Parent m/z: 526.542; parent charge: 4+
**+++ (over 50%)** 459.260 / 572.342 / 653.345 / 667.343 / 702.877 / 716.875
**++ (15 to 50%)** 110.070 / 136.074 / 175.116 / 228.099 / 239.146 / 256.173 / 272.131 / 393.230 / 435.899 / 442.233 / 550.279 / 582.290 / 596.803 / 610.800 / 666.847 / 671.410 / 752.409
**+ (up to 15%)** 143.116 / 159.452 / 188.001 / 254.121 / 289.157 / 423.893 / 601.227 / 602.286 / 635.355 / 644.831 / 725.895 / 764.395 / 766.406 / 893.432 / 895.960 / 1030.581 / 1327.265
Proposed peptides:
#1 VRHLEEENRGIVVLGINR 99%
Modified residues: none
Formula: C90H155N31O27
Explained intensity: 57%
Protein's organism: Mus musculus
Residues whose order the peaks leave open: V1-R2, L4-E5, N8-R9, G15-I16
Ion assignments:
110.070	imm H
175.116	y1
239.146	b2-NH3
256.173	b2
272.131	y2-NH3
289.157	y2
393.230	b3
442.233	y4-NH3
459.260	y4
572.342	y5
582.290	b9^2
602.286	b10-NH3^2
610.800	b10^2
635.355	b5
667.343	b11^2
671.410	y6
716.875	b12^2
725.895	y13-H2O^2
764.395	b6
766.406	b13^2
893.432	b7

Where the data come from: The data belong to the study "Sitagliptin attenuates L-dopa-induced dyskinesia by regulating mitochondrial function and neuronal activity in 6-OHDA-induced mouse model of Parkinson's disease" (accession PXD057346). Sample origin: Mus musculus. Sample conditions: run type: fraction series; material: striatum; mixed conditions: vehicle + L-dopa and sitagliptin + L-dopa; fraction: fraction 11. The proteins had been digested by trypsin. Peptides were fragmented with HCD and the spectra were recorded on Orbitrap Exploris 240.